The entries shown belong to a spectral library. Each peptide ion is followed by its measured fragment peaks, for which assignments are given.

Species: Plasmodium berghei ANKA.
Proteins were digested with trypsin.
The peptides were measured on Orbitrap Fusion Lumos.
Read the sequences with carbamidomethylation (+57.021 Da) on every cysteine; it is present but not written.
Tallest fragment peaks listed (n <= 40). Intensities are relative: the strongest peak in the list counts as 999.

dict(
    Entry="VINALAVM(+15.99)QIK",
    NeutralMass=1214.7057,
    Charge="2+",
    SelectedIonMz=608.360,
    peaks=[(121.998,80),(127.601,89),(132.191,103),(135.239,88),(142.003,92),(147.113,131,"y1"),(157.212,107),(158.093,132,"int. NA-CO"),(169.086,128),(178.224,599),(185.165,999,"a2"),(186.088,120,"int. NA"),(186.329,109),(212.142,131),(213.160,359,"b2"),(299.171,244,"int. INA"),(320.122,140),(327.204,315,"b3"),(353.158,295),(398.240,362,"b4"),(525.770,129),(535.292,356,"y4"),(563.825,130),(634.362,284,"y5"),(672.407,120),(705.400,698,"y6"),(818.484,459,"y7"),(939.563,355,"y9-CH4SO"),(956.247,140),(1003.563,777,"y9"),(1144.802,152)]
)
Conf.: very high

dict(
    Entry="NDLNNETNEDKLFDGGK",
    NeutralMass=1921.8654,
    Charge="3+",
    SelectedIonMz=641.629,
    peaks=[(178.226,999),(186.200,265),(188.132,232),(193.348,259),(202.083,309,"a2"),(230.078,747,"b2"),(261.156,685,"y3"),(276.787,263),(289.622,268),(375.132,278),(376.186,323,"y4"),(387.380,279),(389.485,270),(523.255,309,"y5"),(535.266,403),(636.336,416,"y6"),(733.846,300,"y13++"),(782.350,292,"y14-NH3++"),(790.867,600,"y14++"),(847.412,416,"y15++"),(909.915,312),(1223.591,433,"y11"),(1427.751,349)]
)
Conf.: very high

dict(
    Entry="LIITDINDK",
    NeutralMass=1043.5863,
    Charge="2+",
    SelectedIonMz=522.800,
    peaks=[(129.102,48,"y1-H2O"),(134.612,19),(147.114,42,"y1"),(160.903,20),(169.053,35),(199.181,999,"a2"),(201.124,24),(215.140,64,"int. IT"),(223.065,28),(227.176,407,"b2"),(262.140,30,"y2"),(269.905,26),(283.781,24),(299.062,94),(301.060,124),(312.157,28,"int. ITD-H2O"),(330.168,68,"int. ITD"),(341.146,23),(343.163,29,"int. DIN"),(346.974,23),(359.157,53,"y3-NH3"),(376.184,208,"y3"),(415.256,39),(418.037,42),(443.251,43,"int. IITD"),(444.206,33),(458.191,32,"int. DIND"),(489.268,114,"y4"),(559.238,28),(604.295,142,"y5"),(672.326,30),(705.343,519,"y6"),(800.418,60,"y7-H2O"),(801.403,42,"y7-NH3"),(802.473,37),(818.427,950,"y7"),(931.513,89,"y8"),(941.270,28),(963.720,38),(995.523,31)]
)
Conf.: very high

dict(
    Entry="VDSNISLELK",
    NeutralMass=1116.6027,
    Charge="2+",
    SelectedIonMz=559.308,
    peaks=[(116.242,135),(117.945,117),(120.338,99),(121.762,123),(134.532,159),(140.660,137),(142.809,152),(144.409,134),(144.795,136),(147.113,210,"y1"),(162.806,150),(169.098,246),(184.979,143),(187.108,449,"a2"),(202.083,167,"int. SN"),(215.103,571,"b2"),(225.377,174),(234.035,156),(244.415,171),(260.198,361,"y2"),(260.519,175),(265.105,178),(371.231,213,"y3-H2O"),(389.241,190,"y3"),(463.876,178),(495.156,170),(589.358,999,"y5"),(702.443,295,"y6"),(816.491,260,"y7"),(903.521,701,"y8"),(1018.542,595,"y9"),(1019.550,649,"y9 13C")]
)
Conf.: very high